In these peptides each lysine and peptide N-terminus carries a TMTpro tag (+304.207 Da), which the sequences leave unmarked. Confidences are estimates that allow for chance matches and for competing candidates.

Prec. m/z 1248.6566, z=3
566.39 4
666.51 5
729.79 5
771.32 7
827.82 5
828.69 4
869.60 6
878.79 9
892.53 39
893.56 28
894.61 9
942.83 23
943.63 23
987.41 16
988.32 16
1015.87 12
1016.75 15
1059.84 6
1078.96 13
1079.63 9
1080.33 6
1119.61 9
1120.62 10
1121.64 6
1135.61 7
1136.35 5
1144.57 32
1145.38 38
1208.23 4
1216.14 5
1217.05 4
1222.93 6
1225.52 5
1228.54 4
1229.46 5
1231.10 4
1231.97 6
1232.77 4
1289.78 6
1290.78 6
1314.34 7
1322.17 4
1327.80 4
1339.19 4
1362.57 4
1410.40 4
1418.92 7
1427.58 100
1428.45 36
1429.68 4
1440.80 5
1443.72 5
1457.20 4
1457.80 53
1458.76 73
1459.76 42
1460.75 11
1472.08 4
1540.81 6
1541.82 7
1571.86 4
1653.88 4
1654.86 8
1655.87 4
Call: FLTPDFTSLDVLTFAGSGIPAGINIPNYDDLR, 0.90
Modifications: only the fixed ones
Chemical formula: C166[13C]7H264N38[15N]2O52
Calculated mass: 3742.9419 Da
Mass error: +1.6 ppm
Bond coverage: 8 of 31
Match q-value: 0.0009
Source protein: Dipeptidyl peptidase 3 (DPP3, Q9NY33)
Location: 368-399
Species: Homo sapiens
Fragment assignments:
566.39 4 ?
666.51 5 b_3
729.79 5 ?
771.32 7 ?
827.82 5 ?
828.69 4 ?
869.60 6 ?
878.79 9 ?
892.53 39 y_7
893.56 28 y_7 iso1
894.61 9 ?
942.83 23 ?
943.63 23 ?
987.41 16 ?
988.32 16 ?
1015.87 12 b_16++
1016.75 15 ?
1059.84 6 ?
1078.96 13 b_18-H2O++
1079.63 9 ?
1080.33 6 ?
1119.61 9 y_9
1120.62 10 ?
1121.64 6 ?
1135.61 7 ?
1136.35 5 ?
1144.57 32 b_19++
1145.38 38 ?
1208.23 4 ?
1216.14 5 ?
1217.05 4 ?
1222.93 6 ?
1225.52 5 ?
1228.54 4 ?
1229.46 5 ?
1231.10 4 ?
1231.97 6 ?
1232.77 4 ?
1289.78 6 y_11
1290.78 6 y_11 iso1
1314.34 7 ?
1322.17 4 ?
1327.80 4 ?
1339.19 4 ?
1362.57 4 ?
1410.40 4 ?
1418.92 7 ?
1427.58 100 ?
1428.45 36 ?
1429.68 4 ?
1440.80 5 y_13-NH3
1443.72 5 ?
1457.20 4 ?
1457.80 53 y_13
1458.76 73 ?
1459.76 42 ?
1460.75 11 ?
1472.08 4 ?
1540.81 6 b_11
1541.82 7 b_11 iso1
1571.86 4 ?
1653.88 4 b_12
1654.86 8 ?
1655.87 4 ?

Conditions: Sample source (organism): Homo sapiens. HEK293T cells were subjected to Torin1 treatment or withdrawal of single amino acids, and newly synthesized proteins were labelled with azidohomoalanine, enriched on streptavidin and quantified by TMTpro 16plex. Trypsin digestion with RapiGest, TMTpro 16plex labelling, C18 SPE, Accucore150 column 180 min gradient, Orbitrap Fusion Lumos, MS3 TMT with real-time search. Peptides were produced with trypsin as the protease. Recorded with CID fragmentation (instrument: Orbitrap Fusion Lumos). Fragments were measured at unit resolution, so match them within 0.5 m/z.